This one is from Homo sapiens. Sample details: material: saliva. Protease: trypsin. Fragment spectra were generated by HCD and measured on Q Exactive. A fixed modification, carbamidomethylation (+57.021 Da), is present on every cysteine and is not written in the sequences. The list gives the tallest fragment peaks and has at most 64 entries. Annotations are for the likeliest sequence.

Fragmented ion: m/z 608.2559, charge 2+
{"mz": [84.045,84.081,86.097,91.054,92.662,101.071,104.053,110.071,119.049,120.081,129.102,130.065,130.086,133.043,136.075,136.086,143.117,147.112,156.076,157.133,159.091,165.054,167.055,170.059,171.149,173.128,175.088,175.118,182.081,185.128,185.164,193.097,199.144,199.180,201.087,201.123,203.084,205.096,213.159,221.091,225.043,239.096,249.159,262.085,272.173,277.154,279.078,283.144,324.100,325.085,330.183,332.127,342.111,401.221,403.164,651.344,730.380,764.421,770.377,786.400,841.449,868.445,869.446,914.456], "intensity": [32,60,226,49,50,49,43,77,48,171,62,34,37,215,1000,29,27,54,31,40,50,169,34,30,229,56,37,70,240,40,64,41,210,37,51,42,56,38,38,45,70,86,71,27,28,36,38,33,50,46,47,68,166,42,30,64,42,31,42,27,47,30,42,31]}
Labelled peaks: imm(E-H2O) at 84.045, imm(M) at 104.053, imm(C(cam)) at 133.043, imm(Y) at 136.075, a2 at 171.149, y1 at 182.081, b2 at 199.144, y2-H2O at 324.100, b3 at 330.183, int MAE at 332.127, y2 at 342.111, b4 at 401.221, int MAEA at 403.164
Top candidate: VVMAEADGTCY
Probability correct: 0.99
Chemical formula: C50H78N12O19S2; Theoretical neutral mass: 1214.4948 Da; Precursor error: +2.0 ppm; Bond coverage: 5 of 10; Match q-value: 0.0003; Protein's organism: Homo sapiens; Order not shown by the fragments: E5-T9